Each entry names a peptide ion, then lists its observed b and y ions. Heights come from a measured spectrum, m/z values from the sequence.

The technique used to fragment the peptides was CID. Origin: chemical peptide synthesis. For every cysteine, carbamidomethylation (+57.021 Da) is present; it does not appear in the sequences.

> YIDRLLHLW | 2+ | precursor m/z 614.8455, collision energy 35
205.10 : 8 [y1]
277.15 : 1 [b2]
318.18 : 14 [y2]
387.73 : 2 [b6++]
392.18 : 2 [b3]
419.26 : 3 [y6++]
455.24 : 13 [y3]
456.26 : 80 [b7++]
476.77 : 3 [y7++]
512.80 : 100 [b8++]
533.31 : 3 [y8++]
548.28 : 4 [b4]
568.32 : 5 [y4]
661.37 : 3 [b5]
681.41 : 1 [y5]
774.45 : 25 [b6]
837.51 : 3 [y6]
911.51 : 31 [b7]
952.54 : 4 [y7]
1024.59 : 8 [b8]

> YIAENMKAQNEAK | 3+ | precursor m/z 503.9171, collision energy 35
277.15 : 6 [b2]
517.26 : 2 [y9++]
581.78 : 2 [y10++]
582.28 : 1 [b10++]
617.30 : 100 [y11++]
673.84 : 5 [y12++]
682.32 : 1 [b12++]

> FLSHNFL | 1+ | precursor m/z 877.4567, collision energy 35
348.19 : 2 [b3]
393.21 : 1 [y3]
485.25 : 14 [b4]
530.27 : 20 [y4]
599.29 : 55 [b5]
617.30 : 31 [y5]
730.39 : 3 [y6]
746.36 : 100 [b6]

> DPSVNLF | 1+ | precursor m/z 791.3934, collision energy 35
393.21 : 2 [y3]
399.19 : 3 [b4]
492.28 : 2 [y4]
513.23 : 10 [b5]
626.31 : 100 [b6]

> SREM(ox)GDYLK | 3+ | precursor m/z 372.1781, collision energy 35
147.11 : 33 [y1]
187.10 : 12 [b3++]
212.13 : 8 [y3++]
244.14 : 71 [b2]
260.20 : 100 [y2]
269.65 : 8 [y4++]
289.12 : 17 [b5++]
298.16 : 12 [y5++]
346.64 : 62 [b6++]
423.26 : 92 [y3]
428.17 : 29 [b7++]
436.20 : 88 [y7++]
484.71 : 33 [b8++]
514.25 : 12 [y8++]
520.22 : 17 [b4]
538.29 : 25 [y4]
577.24 : 12 [b5]
595.31 : 96 [y5]
692.27 : 4 [b6]

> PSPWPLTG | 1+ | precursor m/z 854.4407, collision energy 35
282.14 : 1 [b3]
387.22 : 34 [y4]
468.22 : 24 [b4]
565.28 : 3 [b5]
573.30 : 4 [y5]
670.36 : 100 [y6]
678.36 : 14 [b6]
757.39 : 6 [y7]
779.41 : 50 [b7]